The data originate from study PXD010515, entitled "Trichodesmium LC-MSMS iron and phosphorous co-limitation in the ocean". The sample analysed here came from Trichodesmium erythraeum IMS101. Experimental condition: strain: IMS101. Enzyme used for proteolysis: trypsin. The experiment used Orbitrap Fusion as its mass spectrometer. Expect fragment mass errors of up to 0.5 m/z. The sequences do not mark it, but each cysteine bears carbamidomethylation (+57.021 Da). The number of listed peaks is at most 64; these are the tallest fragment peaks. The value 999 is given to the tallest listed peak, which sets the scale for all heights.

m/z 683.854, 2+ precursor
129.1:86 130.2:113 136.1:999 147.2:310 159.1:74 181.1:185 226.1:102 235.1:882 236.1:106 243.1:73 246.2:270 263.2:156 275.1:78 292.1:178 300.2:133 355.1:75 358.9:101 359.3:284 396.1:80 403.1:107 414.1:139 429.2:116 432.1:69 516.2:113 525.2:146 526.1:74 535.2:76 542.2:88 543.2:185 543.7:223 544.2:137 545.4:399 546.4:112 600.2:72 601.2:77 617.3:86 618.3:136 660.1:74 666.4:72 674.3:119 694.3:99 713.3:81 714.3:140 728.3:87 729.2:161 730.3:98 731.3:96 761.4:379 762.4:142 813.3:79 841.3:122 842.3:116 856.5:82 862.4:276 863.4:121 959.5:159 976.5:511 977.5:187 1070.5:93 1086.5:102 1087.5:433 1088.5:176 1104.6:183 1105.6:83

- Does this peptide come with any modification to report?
  None to report.

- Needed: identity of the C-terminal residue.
  Lysine, i.e. K.

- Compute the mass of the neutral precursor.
  Multiplying (m/z − 1.00728) by 2 gives a neutral mass of 1365.693 Da.

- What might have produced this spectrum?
  VYQNTSEWLVK
Est. probability: 99%

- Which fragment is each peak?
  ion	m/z
y1-H2O	129.1
immonium Y	136.1
y1	147.2
immonium W	159.1
a2	235.1
y2	246.2
b2	263.2
y3	359.3
y4	545.4
y4 isotope	546.4
y5	674.3
y6	761.4
y6 isotope	762.4
y7	862.4
y7 isotope	863.4
y8-NH3	959.5
y8	976.5
y8 isotope	977.5
y9-NH3	1087.5
y9-NH3 isotope	1088.5
y9	1104.6
y9 isotope	1105.6